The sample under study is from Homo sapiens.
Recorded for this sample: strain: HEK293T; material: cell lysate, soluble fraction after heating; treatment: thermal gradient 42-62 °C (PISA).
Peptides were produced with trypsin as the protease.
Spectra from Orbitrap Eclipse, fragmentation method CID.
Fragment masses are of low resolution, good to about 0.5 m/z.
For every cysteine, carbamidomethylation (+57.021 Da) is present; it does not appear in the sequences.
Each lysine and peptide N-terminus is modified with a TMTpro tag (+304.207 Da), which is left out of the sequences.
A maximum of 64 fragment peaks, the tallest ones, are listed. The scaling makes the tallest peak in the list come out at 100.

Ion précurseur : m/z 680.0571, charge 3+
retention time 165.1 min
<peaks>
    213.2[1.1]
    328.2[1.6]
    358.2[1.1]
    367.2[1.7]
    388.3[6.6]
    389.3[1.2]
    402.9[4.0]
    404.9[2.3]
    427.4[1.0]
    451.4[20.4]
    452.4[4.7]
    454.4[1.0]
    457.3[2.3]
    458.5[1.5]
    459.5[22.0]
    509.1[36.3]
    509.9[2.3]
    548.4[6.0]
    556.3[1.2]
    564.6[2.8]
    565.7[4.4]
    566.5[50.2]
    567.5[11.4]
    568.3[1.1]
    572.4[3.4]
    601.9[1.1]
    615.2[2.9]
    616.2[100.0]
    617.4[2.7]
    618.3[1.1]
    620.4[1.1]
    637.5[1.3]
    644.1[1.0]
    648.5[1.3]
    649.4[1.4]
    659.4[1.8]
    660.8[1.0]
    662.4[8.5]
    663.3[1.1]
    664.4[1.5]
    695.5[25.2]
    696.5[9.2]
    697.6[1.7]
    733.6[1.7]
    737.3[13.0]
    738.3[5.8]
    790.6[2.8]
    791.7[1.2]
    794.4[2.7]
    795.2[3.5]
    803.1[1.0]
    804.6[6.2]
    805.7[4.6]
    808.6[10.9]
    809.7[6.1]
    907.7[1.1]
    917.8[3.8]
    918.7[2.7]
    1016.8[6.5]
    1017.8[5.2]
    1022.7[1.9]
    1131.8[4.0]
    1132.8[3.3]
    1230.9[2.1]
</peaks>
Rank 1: ADELALVDVLEDK
Estimated confidence: low, 60%
Close rivals: ADELALVDVIEDK (low, 40%)
Mass alone cannot separate the I and L versions.
Fragment assignments under the best match: 616.2 = b9++ | 566.5 = y2+ | 509.1 = b7++ | 695.5 = y3+ | 459.5 = b6++ | 451.4 = y1+ | 737.3 = b11++ | 567.5 = y2+ 13C | 808.6 = y4+ | 696.5 = y3+ 13C | 1016.8 = b7+ | 804.6 = b5+ | 809.7 = y4+ 13C | 548.4 = y2-H2O+ | 1017.8 = b7+ 13C | 452.4 = y1+ 13C | 1131.8 = b8+ | 917.8 = b6+ | 1132.8 = b8+ 13C | 790.6 = y4-H2O+ | 918.7 = b6+ 13C | 404.9 = y4++ | 1230.9 = b9+ | 1022.7 = y6+ | 791.7 = y4-H2O+ 13C